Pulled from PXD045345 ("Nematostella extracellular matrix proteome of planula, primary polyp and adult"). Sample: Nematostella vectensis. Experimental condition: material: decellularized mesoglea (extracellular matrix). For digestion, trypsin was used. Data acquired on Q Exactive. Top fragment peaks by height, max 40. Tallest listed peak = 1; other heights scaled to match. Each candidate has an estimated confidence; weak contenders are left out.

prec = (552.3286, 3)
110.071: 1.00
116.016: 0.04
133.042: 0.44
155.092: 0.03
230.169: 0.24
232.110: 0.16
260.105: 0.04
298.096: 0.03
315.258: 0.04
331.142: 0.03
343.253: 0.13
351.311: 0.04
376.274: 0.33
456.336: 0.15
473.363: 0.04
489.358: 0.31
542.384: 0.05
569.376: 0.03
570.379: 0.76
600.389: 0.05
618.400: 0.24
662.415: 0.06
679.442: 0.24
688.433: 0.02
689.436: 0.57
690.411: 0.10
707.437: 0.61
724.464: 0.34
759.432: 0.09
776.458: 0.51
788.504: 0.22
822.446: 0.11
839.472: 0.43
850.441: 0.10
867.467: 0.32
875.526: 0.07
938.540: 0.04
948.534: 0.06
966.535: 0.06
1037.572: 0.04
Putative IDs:
1. [TMT6plex]-LINHC[Carbamidomethyl]VAELK[TMT6plex] [high, 99%]
PTMs: a TMT 6/10/11-plex tag on the N-terminus, carbamidomethylation on C5 and a TMT 6/10/11-plex tag on K10; Formula: C68[13C]8H129N17[15N]2O19S; Precursor mass error: -0.1 ppm; Matched intensity: 83%; Cleavages seen: 9 of 9; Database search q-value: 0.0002; Protein match: Tubulin-specific chaperone D (NEMVEDRAFT_v1g123924, A7SMP4); Protein's organism: Nematostella vectensis; Stretches of unproven order: none
Assigned peaks: [(110.071, "imm. H"), (133.042, "imm. C(cam)"), (230.169, "whole tag"), (232.110, "internal C[Carbamidomethyl]V-CO"), (260.105, "internal C[Carbamidomethyl]V"), (298.096, "internal HC[Carbamidomethyl]"), (315.258, "a1"), (331.142, "internal C[Carbamidomethyl]VA"), (343.253, "b1"), (376.274, "y1"), (456.336, "b2"), (489.358, "y2"), (542.384, "a3"), (570.379, "b3"), (600.389, "y3-H2O"), (618.400, "y3"), (679.442, "a4"), (689.436, "y4"), (690.411, "b4-NH3"), (707.437, "b4"), (788.504, "y5"), (839.472, "a5"), (850.441, "b5-NH3"), (867.467, "b5"), (938.540, "a6"), (948.534, "y6"), (966.535, "b6"), (1037.572, "b7")]